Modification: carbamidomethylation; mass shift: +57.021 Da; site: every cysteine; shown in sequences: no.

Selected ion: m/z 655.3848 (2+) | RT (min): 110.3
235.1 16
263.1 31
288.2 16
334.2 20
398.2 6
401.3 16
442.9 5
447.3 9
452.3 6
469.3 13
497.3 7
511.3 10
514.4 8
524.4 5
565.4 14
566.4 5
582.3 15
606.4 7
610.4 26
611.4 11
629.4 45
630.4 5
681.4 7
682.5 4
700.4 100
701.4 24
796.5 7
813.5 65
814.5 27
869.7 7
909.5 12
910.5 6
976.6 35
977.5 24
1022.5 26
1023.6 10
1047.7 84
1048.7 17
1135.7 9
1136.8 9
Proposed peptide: VYAYLADLLLR (90%)
Explained intensity: 88% | Cleavages seen: 9 of 10 | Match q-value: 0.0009
Fragment annotation: [(235.1, "a2"), (263.1, "b2"), (288.2, "y2"), (334.2, "b3"), (398.2, "y7-H2O++"), (401.3, "y3"), (469.3, "a4"), (497.3, "b4"), (514.4, "y4"), (524.4, "y9++"), (582.3, "a5"), (610.4, "b5"), (629.4, "y5"), (630.4, "y5 iso1"), (681.4, "b6"), (700.4, "y6"), (701.4, "y6 iso1"), (813.5, "y7"), (814.5, "y7 iso1"), (909.5, "b8"), (910.5, "b8 iso1"), (976.6, "y8"), (977.5, "y8 iso1"), (1022.5, "b9"), (1023.6, "b9 iso1"), (1047.7, "y9"), (1048.7, "y9 iso1"), (1135.7, "b10")]

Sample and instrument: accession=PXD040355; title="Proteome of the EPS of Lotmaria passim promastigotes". Sample details: organism: Lotmaria passim; material: extracellular polymeric substances with extracellular vesicles from promastigotes; time: late-log phase; extract: 100,000 x g ultracentrifugation pellet, in-gel trypsin digest. Proteolysis was carried out with trypsin. Recorded with CID fragmentation (instrument: LTQ Orbitrap Velos). Fragment tolerance: 0.5 m/z.